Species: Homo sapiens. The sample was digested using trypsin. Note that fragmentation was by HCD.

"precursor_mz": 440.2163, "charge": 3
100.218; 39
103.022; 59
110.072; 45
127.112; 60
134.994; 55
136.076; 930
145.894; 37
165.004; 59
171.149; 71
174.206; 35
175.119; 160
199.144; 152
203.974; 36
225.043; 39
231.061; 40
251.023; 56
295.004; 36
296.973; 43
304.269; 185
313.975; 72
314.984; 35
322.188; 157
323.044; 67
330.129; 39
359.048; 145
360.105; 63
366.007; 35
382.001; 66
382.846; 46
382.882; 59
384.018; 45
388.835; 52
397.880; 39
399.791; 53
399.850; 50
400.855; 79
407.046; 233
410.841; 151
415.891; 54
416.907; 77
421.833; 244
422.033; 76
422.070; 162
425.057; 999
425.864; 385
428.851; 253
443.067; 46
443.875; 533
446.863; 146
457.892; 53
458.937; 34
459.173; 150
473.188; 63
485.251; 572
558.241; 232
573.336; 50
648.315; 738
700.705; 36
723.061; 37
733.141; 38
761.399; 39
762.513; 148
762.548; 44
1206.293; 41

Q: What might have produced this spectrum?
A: VVDDEIYYFR (99%)

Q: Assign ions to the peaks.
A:
* 136.076 = immonium Y
* 648.315 = y(4)
* 485.251 = y(3)
* 558.241 = b(5)
* 175.119 = y(1)
* 322.188 = y(2)
* 199.144 = b(2)
* 459.173 = int VDDE
* 171.149 = a(2)
* 360.105 = int DDE
* 473.188 = int DDEI
* 761.399 = y(5)
* 330.129 = int VDD

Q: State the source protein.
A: Protein polybromo-1 (PBRM1, Q86U86), residues 1283 to 1292.